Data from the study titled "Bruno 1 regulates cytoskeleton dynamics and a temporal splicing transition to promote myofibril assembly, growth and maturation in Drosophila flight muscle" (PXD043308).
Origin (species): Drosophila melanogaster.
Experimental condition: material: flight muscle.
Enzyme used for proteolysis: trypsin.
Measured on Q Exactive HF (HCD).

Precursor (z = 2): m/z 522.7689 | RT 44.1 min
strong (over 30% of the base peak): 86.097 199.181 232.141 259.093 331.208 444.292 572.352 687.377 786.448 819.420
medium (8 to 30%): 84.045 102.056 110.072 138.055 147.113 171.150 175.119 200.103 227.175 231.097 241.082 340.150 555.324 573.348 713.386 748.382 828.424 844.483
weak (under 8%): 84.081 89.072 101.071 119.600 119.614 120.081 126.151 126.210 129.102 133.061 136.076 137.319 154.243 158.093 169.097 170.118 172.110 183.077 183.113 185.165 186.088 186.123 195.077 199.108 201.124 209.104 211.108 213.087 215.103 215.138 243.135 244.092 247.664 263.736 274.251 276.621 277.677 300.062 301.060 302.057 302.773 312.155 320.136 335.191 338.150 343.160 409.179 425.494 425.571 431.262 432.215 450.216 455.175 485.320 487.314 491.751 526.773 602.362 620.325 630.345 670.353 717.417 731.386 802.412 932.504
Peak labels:
175.119: y1 +R
232.141: y2 +G
331.208: y3 +V
444.292: y4 +L
572.352: y5 +Q
687.377: y6 +D
786.448: y7 +V
259.093: b2 +EE
158.093: y1-NH3
555.324: y5-NH3
670.353: y6-NH3
335.191: y6-H2O²⁺
241.082: b2-H2O
340.150: b3-H2O
455.175: b4-H2O
102.056: a1
231.097: a2
215.103: internal VD
244.092: internal DQ
343.160: internal VDQ
84.045: imm. E-H2O
86.097: imm. L/I
101.071: imm. Q
Match: EEVDQLVGR
ID confidence: 0.99
Modifications: none; Theoretical neutral mass: 1043.5247 Da; Mass error: -1.4 ppm; Protein: BcDNA.GH08860 (Tps1, Q9Y119); Protein's organism: Drosophila melanogaster; Measured neutral mass: 1043.523 Da; Order not fixed by the main ion series: none